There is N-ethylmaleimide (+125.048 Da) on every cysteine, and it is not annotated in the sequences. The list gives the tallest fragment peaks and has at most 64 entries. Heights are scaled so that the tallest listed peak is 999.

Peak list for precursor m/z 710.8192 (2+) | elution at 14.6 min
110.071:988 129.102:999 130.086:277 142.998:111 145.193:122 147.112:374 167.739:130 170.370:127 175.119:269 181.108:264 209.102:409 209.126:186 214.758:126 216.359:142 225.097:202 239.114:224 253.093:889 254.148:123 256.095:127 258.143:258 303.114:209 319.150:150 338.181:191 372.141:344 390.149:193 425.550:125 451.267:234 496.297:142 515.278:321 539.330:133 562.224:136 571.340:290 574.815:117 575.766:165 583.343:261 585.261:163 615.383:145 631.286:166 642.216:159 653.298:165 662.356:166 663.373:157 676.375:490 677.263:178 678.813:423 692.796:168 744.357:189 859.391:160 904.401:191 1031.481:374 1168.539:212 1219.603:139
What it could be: {"DHHTADLCQQK": 0.99}
Elemental formula: C58H89N19O21S
Mass error: +2.6 ppm
Bonds covered: 7 of 10
Source protein: Protein-glutamine gamma-glutamyltransferase 2 (Tgm2, Q9WVJ6)
Residues: 20-30
Taxon: Rattus norvegicus
Observed mass: 1419.624 Da
Peak labels:
ion	m/z
immonium H	110.071
y1-H2O	129.102
y1-NH3	130.086
y1	147.112
a2	225.097
b2	253.093
y2-NH3	258.143
b3-H2O	372.141
b3	390.149
y9-H2O++	575.766
y4	631.286
y10++	653.298
b6	677.263
y5	744.357
y6	859.391
y8	1031.481
y9	1168.539

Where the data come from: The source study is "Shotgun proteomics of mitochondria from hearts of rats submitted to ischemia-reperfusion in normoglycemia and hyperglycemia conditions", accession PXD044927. Organism: Rattus norvegicus. Digestion of the proteins employed trypsin. Measured on Q Exactive HF.